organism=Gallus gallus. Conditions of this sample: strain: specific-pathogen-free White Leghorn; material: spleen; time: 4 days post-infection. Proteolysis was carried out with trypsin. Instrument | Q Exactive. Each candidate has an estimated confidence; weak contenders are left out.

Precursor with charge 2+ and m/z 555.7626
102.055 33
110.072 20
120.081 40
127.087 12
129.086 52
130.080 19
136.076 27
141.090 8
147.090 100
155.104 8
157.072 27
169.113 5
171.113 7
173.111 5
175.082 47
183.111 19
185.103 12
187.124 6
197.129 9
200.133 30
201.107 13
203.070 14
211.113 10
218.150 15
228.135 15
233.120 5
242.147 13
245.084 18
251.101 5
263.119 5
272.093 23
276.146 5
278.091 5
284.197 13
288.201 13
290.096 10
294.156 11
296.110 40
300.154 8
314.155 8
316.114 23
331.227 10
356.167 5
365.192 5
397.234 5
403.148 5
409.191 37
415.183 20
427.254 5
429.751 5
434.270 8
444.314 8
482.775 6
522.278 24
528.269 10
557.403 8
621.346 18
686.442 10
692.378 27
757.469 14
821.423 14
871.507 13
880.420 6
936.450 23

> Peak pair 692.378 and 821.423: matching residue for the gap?
Here the gap is 129.045, a match for glutamate (E) with its residue mass of 129.043.

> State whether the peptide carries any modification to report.
Yes, as follows: methylthio (MMTS) blocking on C9.

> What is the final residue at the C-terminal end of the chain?
Residue: lysine (K).

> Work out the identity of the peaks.
296.110 y2 | 409.191 y3 | 522.278 y4 | 621.346 y5 | 692.378 y6 | 821.423 y7 | 936.450 y8 | 290.096 b3 | 102.055 immonium E

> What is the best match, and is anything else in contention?
SSDEAVILC[+45.9877]K [near certain]

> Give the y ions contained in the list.
y2, y3, y4, y5, y6, y7 and y8.

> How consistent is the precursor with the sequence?
Taking 555.7621 as the calculated m/z, the error equals +0.9 ppm.

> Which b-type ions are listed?
b3.

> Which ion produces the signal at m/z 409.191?
It is y3 at m/z 409.191: the last 3 residues (LCK), charge 1+.